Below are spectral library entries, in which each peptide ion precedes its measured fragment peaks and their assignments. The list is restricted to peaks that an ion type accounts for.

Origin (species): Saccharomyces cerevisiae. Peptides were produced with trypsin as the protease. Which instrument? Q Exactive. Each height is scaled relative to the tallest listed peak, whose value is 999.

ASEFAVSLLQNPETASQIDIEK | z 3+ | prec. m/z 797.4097
173.1277 : 79 internal SL-CO
199.0703 : 86 internal SE-H2O
199.1068 : 100 internal PE-CO
199.1796 : 136 internal LL-CO
201.1224 : 176 internal SL
217.0805 : 69 internal SE
219.1120 : 86 internal FA
227.1017 : 180 internal PE
227.1743 : 120 internal LL
242.1486 : 240 internal LQ
243.1079 : 140 internal QN
258.1438 : 154 y2-H2O
270.1072 : 280 b3-H2O
276.1548 : 124 y2
277.1172 : 79 internal EF
288.1172 : 138 b3
314.2067 : 103 internal SLL
318.1785 : 68 internal FAV
346.1385 : 112 internal SEF-H2O
356.1912 : 141 internal LQN
364.1484 : 83 internal SEF
389.2365 : 138 y3
417.1744 : 172 b4-H2O
435.1850 : 176 b4
488.2110 : 153 b5-H2O
504.2653 : 290 y4
506.2200 : 247 b5
587.2829 : 112 b6-H2O
605.2917 : 112 b6
615.8102 : 194 y11++
728.3805 : 83 y6-NH3
745.4149 : 96 y6
787.3937 : 108 b8-H2O
832.4377 : 509 y7
903.4736 : 322 y8
1004.5211 : 590 y9
1115.5439 : 85 y10-H2O
1133.5643 : 161 y10
1212.6089 : 137 y11-H2O
1230.6160 : 999 y11
1344.6582 : 248 y12
1369.6552 : 111 b13-NH3
Estimated confidence: confident, 99%

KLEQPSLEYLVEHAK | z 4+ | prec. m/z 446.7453
129.1018 : 471 y1-H2O
130.0856 : 109 y1-NH3
136.0751 : 871 imm(Y)
147.1118 : 160 y1
157.0966 : 163 internal PS-CO
167.0808 : 109 internal PS-H2O
185.0910 : 109 internal PS
195.1121 : 148 y5+++
201.1226 : 172 y2-NH3
209.1027 : 200 internal HA
215.1380 : 377 internal LE-CO
218.1491 : 196 y2
242.1853 : 170 b2
243.1326 : 402 internal LE
249.0963 : 136 internal EH-H2O
249.1587 : 241 internal YL-CO
265.1169 : 263 internal EY-CO
267.1059 : 193 internal EH
277.1539 : 91 internal YL
293.1102 : 136 internal EY
338.1444 : 122 internal EHA
353.2180 : 193 b3-H2O
355.2065 : 486 y3
366.1757 : 197 internal VEH
371.2287 : 215 b3
388.1843 : 94 internal LEY-H2O
406.1967 : 136 internal LEY
427.2179 : 99 internal PSLE
466.2388 : 239 y4-H2O
482.2585 : 410 b4-NH3
484.2486 : 632 y4
499.2851 : 497 b4
583.3167 : 999 y5
590.2808 : 78 internal PSLEY
665.3584 : 130 b6-H2O
666.3467 : 183 b6-NH3
683.3691 : 115 b6
696.4006 : 572 y6
779.4301 : 77 b7-NH3
859.4628 : 416 y7
907.4874 : 117 b8-H2O
988.5043 : 175 y8
Estimated confidence: confident, 99%

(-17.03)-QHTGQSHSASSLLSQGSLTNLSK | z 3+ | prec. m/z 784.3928
201.1231 : 77 internal SL
216.0969 : 101 internal QS
234.1437 : 309 y2
249.0977 : 118 b2
347.2292 : 89 y3
461.2707 : 125 y4
493.7026 : 126 b10-H2O++
502.7090 : 129 b10++
537.2215 : 651 b11-H2O++
546.2275 : 132 b11++
562.3171 : 271 y5
593.7649 : 264 b12-H2O++
675.4015 : 127 y6
762.4390 : 305 y7
819.4562 : 999 y8
917.3717 : 129 b9
930.4844 : 154 y9-NH3
947.5180 : 141 y9
1034.5431 : 786 y10
1073.4373 : 353 b11-H2O
1091.4543 : 106 b11
1147.6296 : 160 y11
1186.5181 : 149 b12-H2O
1204.5237 : 281 b12
1317.6166 : 112 b13
Estimated confidence: confident, 99%

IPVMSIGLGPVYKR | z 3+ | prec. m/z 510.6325
136.0754 : 999 imm(Y)
175.1183 : 761 y1
331.7011 : 181 y5++
466.2722 : 199 y3
565.3386 : 344 y4
610.8475 : 160 y11++
662.3890 : 656 y5
719.4239 : 818 y6
832.5126 : 161 y7
889.5195 : 548 y8
1089.6216 : 192 y10
Estimated confidence: confident, 99%

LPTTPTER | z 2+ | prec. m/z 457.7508
70.0657 : 759 imm(P)
74.0607 : 51 imm(T)
84.0447 : 95 imm(E-H2O)
86.0968 : 999 imm(L/I)
102.0552 : 46 imm(E)
112.0871 : 62 imm(R-NH3)
171.1126 : 92 internal PT-CO
175.1189 : 221 y1
181.0972 : 40 internal PT-H2O
183.1485 : 134 a2
199.1077 : 73 internal PT
211.1437 : 78 b2
251.6326 : 42 y4++
293.1519 : 92 y5-H2O++
401.2071 : 126 y7++
502.2599 : 249 y4
603.3091 : 205 y5
704.3555 : 243 y6
801.4070 : 77 y7
Estimated confidence: confident, 99%